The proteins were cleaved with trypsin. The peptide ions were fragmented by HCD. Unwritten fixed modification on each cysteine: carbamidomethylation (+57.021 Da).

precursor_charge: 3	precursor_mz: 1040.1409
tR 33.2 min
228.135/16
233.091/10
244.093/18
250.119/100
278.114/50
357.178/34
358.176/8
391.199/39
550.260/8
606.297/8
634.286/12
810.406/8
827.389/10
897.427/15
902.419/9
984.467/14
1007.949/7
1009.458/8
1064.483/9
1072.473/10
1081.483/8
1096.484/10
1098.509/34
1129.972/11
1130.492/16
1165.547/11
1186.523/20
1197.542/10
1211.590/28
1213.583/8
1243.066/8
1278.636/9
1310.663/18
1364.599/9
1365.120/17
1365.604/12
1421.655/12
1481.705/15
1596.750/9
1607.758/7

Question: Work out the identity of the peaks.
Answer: 810.406 is y6; 897.427 is y7 +S; 984.467 is y8 +S; 1098.509 is y9 +N; 1211.590 is y10 +I; 606.297 is y10 2+; 1310.663 is y11 +V; 1481.705 is y13 +GN; 1596.750 is y14 +D; 1007.949 is y18 2+; 1072.473 is y19 2+ +E; 1129.972 is y20 2+ +D; 1186.523 is y21 2+ +L; 1243.066 is y22 2+ +I; 1364.599 is y24 2+ +NE; 278.114 is b2 +NY; 391.199 is b3 +I; 634.286 is b5 +NE; 1081.483 is y9-NH3; 250.119 is a2; 228.135 is internal-IN; 244.093 is internal-NE; 357.178 is internal-INE

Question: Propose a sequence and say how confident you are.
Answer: NYINEILDESSEDDGNVINSSYEENKK
Assignment confidence: confident

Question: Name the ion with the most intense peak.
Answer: You are looking at a2 at m/z 250.119, which corresponds to the first 2 residues (NY), charge 1+, minus CO.

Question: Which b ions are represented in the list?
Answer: b2, b3 and b5.

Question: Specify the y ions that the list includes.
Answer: y6, y7, y8, y9, y10, y11, y13, y14, y18, y19, y20, y21, y22 and y24.